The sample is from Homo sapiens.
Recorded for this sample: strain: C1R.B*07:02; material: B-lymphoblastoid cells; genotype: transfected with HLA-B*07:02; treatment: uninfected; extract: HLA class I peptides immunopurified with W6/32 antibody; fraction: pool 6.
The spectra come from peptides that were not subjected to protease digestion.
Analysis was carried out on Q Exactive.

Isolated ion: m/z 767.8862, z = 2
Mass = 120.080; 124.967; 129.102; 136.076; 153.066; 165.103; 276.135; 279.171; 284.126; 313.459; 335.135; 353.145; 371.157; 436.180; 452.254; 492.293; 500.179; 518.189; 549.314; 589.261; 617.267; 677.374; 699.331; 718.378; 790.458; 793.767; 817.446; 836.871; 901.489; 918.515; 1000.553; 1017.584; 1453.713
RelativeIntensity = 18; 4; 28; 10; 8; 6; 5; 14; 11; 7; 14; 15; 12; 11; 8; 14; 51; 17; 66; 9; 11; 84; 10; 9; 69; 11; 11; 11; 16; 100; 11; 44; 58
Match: [Gln->pyro-Glu]-QATSM[Oxidation]VQLQGGRFL (almost certain, 99%)
PTMs: cyclisation to pyroglutamate on the N-terminus and oxidation on M5
Calculated mass: 1533.7610 Da
Precursor mass error: -2.0 ppm
Share of listed intensity explained: 70%
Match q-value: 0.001
Taxon: Homo sapiens
Neutral mass: 1533.758 Da
Order not fixed by the main ion series: Q1-T3, G11-R12, F13-L14
Ions assigned: Imm-F = 120.080, y2 = 279.171, b3 = 284.126, b4-18 = 353.145, b4 = 371.157, y4 = 492.293, b5-18 = 500.179, b5 = 518.189, y5 = 549.314, y6 = 677.374, y7 = 790.458, y8-17 = 901.489, y8 = 918.515, y9-17 = 1000.553, y9 = 1017.584